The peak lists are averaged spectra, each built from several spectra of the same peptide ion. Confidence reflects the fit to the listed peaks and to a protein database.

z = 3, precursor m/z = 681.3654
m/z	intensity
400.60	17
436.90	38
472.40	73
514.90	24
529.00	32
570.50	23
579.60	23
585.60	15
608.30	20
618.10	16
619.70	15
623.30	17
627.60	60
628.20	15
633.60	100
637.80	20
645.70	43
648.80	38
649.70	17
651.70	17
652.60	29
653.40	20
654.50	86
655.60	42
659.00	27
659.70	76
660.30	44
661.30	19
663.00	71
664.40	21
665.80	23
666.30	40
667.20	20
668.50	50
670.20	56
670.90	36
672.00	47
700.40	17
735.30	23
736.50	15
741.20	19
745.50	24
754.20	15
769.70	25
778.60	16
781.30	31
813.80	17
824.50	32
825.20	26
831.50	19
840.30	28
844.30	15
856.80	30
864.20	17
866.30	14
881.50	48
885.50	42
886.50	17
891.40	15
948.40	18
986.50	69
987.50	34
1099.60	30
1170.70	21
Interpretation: SGHINLLHALTGQFATSFK, 0.99
Molecular formula: C93H144N26O26
Calculated mass: 2041.0745 Da
Share of listed intensity explained: 42%
Backbone bonds with an ion: 14 of 18
Organism: Schizosaccharomyces pombe
Residues whose order the peaks leave open: H3-I4, N5-L7, S17-F18
Fragment matches: 436.90 -> b8²⁺ or y12³⁺; 472.40 -> b9²⁺; 529.00 -> b10²⁺; 570.50 -> b11-H2O²⁺; 579.60 -> b11²⁺; 608.30 -> b12²⁺; 633.60 -> y17³⁺; 652.60 -> y18³⁺; 654.50 -> y12²⁺; 672.00 -> b13²⁺; 700.40 -> y6; 735.30 -> b7; 745.50 -> b14²⁺; 781.30 -> b15²⁺; 824.50 -> y15²⁺; 831.50 -> b16²⁺; 885.50 -> y8; 886.50 -> y8+i; 948.40 -> b18²⁺; 986.50 -> y9; 987.50 -> y9+i; 1099.60 -> y10; 1170.70 -> y11

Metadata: The sample analysed here came from Schizosaccharomyces pombe. Fragmentation was carried out by CID. Fragment m/z values are accurate only to about 0.5.